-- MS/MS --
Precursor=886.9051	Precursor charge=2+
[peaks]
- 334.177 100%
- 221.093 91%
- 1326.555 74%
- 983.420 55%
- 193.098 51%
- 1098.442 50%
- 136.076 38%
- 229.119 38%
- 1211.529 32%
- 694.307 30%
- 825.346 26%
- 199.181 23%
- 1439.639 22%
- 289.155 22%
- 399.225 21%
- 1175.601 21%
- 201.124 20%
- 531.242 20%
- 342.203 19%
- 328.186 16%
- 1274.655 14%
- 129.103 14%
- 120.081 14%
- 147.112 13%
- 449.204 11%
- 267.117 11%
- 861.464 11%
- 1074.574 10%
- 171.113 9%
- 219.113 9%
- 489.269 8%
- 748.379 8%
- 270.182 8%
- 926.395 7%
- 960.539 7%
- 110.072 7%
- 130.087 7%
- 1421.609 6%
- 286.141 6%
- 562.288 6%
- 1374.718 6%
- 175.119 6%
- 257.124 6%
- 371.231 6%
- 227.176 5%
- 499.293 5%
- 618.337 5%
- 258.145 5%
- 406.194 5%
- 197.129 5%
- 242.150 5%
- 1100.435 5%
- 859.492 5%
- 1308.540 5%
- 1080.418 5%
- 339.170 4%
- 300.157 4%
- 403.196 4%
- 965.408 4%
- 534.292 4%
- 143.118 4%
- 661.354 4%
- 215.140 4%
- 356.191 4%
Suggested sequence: GYLIDLDGTMYN(-17.03)GTEK (prob. 0.70)
Measured neutral mass: 1771.796 Da
Peak assignments: 147.112: y1, 531.242: y5, 694.307: y6, 825.346: y7, 926.395: y8, 983.420: y9, 1098.442: y10, 1211.529: y11, 1326.555: y12, 1439.639: y13, 221.093: b2, 334.177: b3, 562.288: b5, 129.103: y1-H2O, 130.087: y1-NH3, 258.145: y2-H2O, 965.408: y9-H2O, 1308.540: y12-H2O, 193.098: a2, 534.292: a5, 199.181: LI-CO internal, 201.124: ID-CO internal, 227.176: LI internal, 229.119: ID internal, 286.141: LDG internal, 342.203: LID internal, 136.076: imm(Y)

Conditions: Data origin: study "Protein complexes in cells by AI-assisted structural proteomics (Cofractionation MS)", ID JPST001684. Source species: Bacillus subtilis subsp. subtilis str. 168. Sample details: strain: 168. Digest: trypsin. The instrument in this experiment was Q Exactive.